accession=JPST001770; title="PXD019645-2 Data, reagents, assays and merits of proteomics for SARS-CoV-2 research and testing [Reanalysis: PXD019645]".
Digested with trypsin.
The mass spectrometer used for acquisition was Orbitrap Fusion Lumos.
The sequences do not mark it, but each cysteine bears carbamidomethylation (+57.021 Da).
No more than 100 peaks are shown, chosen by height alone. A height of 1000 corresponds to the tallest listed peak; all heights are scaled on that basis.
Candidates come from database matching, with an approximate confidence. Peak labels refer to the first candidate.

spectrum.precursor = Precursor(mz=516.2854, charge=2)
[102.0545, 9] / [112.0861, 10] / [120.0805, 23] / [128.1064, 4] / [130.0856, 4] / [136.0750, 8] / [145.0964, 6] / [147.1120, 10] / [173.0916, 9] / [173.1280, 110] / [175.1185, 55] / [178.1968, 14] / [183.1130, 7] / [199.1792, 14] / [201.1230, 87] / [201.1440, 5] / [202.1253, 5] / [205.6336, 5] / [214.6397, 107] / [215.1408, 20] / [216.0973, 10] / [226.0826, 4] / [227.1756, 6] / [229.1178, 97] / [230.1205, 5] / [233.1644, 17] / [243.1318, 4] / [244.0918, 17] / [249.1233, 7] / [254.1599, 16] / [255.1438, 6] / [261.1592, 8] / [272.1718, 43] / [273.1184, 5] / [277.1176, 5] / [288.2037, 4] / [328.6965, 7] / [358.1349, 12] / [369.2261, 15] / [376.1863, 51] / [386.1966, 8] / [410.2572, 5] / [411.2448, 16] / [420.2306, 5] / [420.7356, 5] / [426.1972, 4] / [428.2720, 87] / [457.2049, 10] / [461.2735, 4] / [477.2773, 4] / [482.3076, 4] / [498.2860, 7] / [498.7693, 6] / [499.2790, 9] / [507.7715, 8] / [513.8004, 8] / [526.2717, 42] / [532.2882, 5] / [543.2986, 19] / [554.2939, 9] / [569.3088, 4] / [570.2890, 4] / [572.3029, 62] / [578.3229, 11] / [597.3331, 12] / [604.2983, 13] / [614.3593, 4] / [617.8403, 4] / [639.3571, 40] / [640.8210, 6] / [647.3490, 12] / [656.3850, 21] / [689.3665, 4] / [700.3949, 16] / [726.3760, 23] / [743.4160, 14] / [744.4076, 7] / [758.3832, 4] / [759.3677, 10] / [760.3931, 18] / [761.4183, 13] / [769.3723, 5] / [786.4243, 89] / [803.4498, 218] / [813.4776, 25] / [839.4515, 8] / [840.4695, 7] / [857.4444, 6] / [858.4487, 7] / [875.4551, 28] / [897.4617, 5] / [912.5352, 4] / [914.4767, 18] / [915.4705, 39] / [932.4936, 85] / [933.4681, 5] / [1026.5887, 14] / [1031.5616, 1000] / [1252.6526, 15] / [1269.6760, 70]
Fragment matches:
175.1185  y1 +R
272.1718  y2 +P
428.2720  y3 +R
543.2986  y4 +D
656.3850  y5 +I
328.6965  y5^2+
803.4498  y6 +F
932.4936  y7 +E
229.1178  b2 +VE
376.1863  b3 +F
604.2983  b5 +ID
760.3931  b6 +R
857.4444  b7 +P
254.1599  y2-H2O
255.1438  y2-NH3
411.2448  y3-NH3
526.2717  y4-NH3
639.3571  y5-NH3
786.4243  y6-NH3
914.4767  y7-H2O
915.4705  y7-NH3
201.1230  a2
507.7715  parent-NH3^2+
1031.5616  parent
532.2882  FIDR internal
102.0545  imm. E
112.0861  imm. R-NH3
120.0805  imm. F
202.1253  a2 isotope
230.1205  b2 isotope
858.4487  b7 isotope
Best candidate: VEFIDRPR
Chance of being right: 0.99
Mass error: +0.3 ppm
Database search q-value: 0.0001
Observed mass: 1030.556 Da
Order taken from the database: none